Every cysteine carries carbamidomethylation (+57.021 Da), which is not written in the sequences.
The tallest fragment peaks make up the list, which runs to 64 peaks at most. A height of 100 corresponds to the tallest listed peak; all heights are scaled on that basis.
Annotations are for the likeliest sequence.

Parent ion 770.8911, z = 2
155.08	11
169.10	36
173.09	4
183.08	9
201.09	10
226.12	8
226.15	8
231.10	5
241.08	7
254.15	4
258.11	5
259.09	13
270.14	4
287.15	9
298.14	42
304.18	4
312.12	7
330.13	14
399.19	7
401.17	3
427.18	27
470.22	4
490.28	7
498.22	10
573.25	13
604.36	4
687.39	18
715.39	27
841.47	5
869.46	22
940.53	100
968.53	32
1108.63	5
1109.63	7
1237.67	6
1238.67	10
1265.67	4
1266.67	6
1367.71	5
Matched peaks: {"y6": 573.25, "b2": 304.18, "b4": 490.28, "b6": 715.39, "b8": 869.46, "b9": 968.53, "b12": 1265.67, "y3-H2O": 258.11, "b2-NH3": 287.15, "a6": 687.39, "a8": 841.47, "a9": 940.53, "a12": 1237.67, "internal PGV": 254.15, "internal PAE": 298.14, "internal AEE-H2O": 312.12, "internal AEE": 330.13, "internal AEEA": 401.17, "internal PAEE": 427.18, "internal PAEEA": 498.22, "b12 13C": 1266.67}
Putative peptide: FRVSPQPGVPAEEAG (prob. 0.90)
Modified residues: none
Molecular formula: C68H105N19O22
Precursor mass error: -0.3 ppm
Intensity explained: 70%
Cleavages seen: 6 of 14
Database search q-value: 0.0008

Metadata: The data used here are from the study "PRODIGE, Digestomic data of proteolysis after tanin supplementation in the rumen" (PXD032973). Source species: Medicago x varia. The study examines how tannin supplementation affects the fate of dietary alfalfa protein along the ruminant digestive tract, using a dynamic in vitro digester under controlled conditions. Peptides and proteins released during digestion were identified by high-resolution LC-MS/MS with label-free quantitation. Enzyme: none (no digestion step).